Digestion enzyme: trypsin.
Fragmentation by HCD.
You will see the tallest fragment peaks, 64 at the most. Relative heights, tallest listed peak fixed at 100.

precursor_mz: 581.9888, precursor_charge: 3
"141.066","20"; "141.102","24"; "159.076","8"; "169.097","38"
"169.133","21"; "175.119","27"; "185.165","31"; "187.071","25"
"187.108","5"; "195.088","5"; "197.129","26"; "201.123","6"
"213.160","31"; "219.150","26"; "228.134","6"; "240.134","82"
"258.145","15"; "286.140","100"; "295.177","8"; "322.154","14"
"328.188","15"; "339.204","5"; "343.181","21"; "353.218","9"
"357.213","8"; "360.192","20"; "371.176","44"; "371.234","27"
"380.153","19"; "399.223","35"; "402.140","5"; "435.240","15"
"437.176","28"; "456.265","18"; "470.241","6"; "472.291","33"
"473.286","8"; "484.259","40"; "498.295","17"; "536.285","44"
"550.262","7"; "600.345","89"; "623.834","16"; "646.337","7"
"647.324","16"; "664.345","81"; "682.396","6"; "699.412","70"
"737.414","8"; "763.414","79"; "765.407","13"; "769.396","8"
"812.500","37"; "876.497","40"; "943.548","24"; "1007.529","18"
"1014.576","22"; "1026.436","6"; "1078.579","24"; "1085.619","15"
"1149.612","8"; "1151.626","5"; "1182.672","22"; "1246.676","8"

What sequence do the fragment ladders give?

The precursor sits at m/z 581.9888 with charge 3+, so the neutral mass is 1742.945 Da.

Stepping through the y ions from the C-terminus, beginning from water plus a proton (19.018):
y1 175.119: +156.101 = R
y2 322.154: +147.035 = M(+15.99)
y3 435.240: +113.086 = L/I
y4 536.285: +101.045 = T
y5 664.345: +128.060 = Q
y6 763.414: +99.069 = V
y7 876.497: +113.083 = L/I
y8 1007.529: +131.032 = M
y9 1078.579: +71.050 = A
y10 1149.612: +71.033 = A
y11 1246.676: +97.064 = P
The last y ion falls 497.28 short of MH+, which corresponds to residues not identified by this step

b ladder from the N-terminus, baseline proton = 1.007:
b ion 187.071: +186.064 = possibly W, or A + D, or E + G (order not shown)
b ion 286.140: +99.069 = V
b ion 399.223: +113.083 = L/I
b ion 498.295: +99.072 = V
b ion 737.414: +239.119 = residues not identified by this step

From these steps alone: <gap 186.064>VLVPAAMLVQTLM(ox)R. Leu and Ile weigh the same, so both are written L.

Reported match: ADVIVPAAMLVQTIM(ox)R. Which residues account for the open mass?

186.064 Da is AD, whose residues add up to 186.064.
The peptide's calculated mass is 1742.942 Da.

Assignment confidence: 99%
Peak assignments: {"159.08": "a2+", "175.12": "y1+", "187.07": "b2+", "240.13": "internal PAA", "258.15": "a3+", "286.14": "b3+", "322.15": "y2+", "328.19": "internal DVI", "339.20": "internal VPAA", "371.18": "internal PAAM", "399.22": "b4+", "435.24": "y3+", "472.29": "y4-CH4SO+", "484.26": "internal PAAML", "498.30": "b5+", "536.29": "y4+", "600.35": "y5-CH4SO+", "623.83": "y11++", "646.34": "y5-H2O+", "647.32": "y5-NH3+", "664.35": "y5+", "699.41": "y6-CH4SO+", "737.41": "b8+", "763.41": "y6+", "812.50": "y7-CH4SO+", "876.50": "y7+", "1007.53": "y8+", "1014.58": "y9-CH4SO+", "1078.58": "y9+", "1085.62": "y10-CH4SO+", "1149.61": "y10+", "1182.67": "y11-CH4SO+", "1246.68": "y11+"}